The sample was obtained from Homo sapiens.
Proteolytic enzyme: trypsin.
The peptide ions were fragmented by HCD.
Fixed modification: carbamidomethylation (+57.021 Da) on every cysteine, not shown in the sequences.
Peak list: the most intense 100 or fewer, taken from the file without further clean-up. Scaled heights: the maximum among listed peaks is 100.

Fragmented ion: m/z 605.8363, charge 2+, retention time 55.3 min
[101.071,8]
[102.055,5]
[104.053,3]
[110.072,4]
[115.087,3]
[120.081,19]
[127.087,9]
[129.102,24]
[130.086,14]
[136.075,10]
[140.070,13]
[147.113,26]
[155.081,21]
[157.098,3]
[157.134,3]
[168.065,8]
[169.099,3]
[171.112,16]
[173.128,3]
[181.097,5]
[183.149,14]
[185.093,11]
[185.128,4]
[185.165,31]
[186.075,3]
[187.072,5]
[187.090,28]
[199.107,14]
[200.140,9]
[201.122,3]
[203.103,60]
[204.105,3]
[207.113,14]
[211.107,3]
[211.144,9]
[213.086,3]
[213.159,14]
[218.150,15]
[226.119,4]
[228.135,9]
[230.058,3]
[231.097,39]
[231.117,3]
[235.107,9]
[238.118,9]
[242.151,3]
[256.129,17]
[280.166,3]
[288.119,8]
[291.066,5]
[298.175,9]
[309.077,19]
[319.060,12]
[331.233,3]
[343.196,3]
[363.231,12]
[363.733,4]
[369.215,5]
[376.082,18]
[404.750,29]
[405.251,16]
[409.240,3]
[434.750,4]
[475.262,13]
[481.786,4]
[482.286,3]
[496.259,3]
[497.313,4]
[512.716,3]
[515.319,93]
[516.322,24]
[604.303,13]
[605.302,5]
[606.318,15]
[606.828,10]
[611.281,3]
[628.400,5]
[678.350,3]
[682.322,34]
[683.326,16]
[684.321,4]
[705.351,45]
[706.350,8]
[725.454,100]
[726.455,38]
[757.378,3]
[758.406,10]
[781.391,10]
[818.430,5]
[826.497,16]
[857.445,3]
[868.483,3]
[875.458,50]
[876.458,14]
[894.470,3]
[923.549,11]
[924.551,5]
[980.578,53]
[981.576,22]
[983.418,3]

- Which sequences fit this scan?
    TEGPTPIPSLAK: 0.99

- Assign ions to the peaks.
  102.055 (imm(E)), 127.087 (int. GP-CO), 129.102 (y1-H2O+), 130.086 (y1-NH3+), 147.113 (y1+), 155.081 (int. GP), 157.098 (int. PS-CO), 157.134 (int. LA-CO), 171.112 (int. PT-CO), 181.097 (int. PT-H2O), 183.149 (int. PI-CO), 185.093 (int. PS), 185.128 (int. LA), 187.072 (int. EG), 199.107 (int. PT), 200.140 (y2-H2O+), 201.122 (y2-NH3+), 203.103 (a2+), 204.105 (a2+ iso1), 211.144 (int. PI), 213.086 (b2-H2O+), 218.150 (y2+), 231.097 (b2+), 238.118 (int. GPT-H2O), 256.129 (int. GPT), 280.166 (int. IPS-H2O), 288.119 (b3+), 298.175 (int. IPS), 331.233 (y3+), 363.231 (y7++), 363.733 (y7++ iso1), 369.215 (int. PSLA), 404.750 (y8-H2O++), 405.251 (y8-H2O++ iso1), 481.786 (y10-H2O++), 482.286 (y10-H2O++ iso1), 497.313 (y5-H2O+), 515.319 (y5+), 516.322 (y5+ iso1), 628.400 (y6+), 678.350 (b7-H2O+), 725.454 (y7+), 726.455 (y7+ iso1), 826.497 (y8+), 923.549 (y9+), 924.551 (y9+ iso1), 980.578 (y10+), 981.576 (y10+ iso1)

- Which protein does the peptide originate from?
  Kininogen-1 (KNG1, P01042), residues 542 to 553.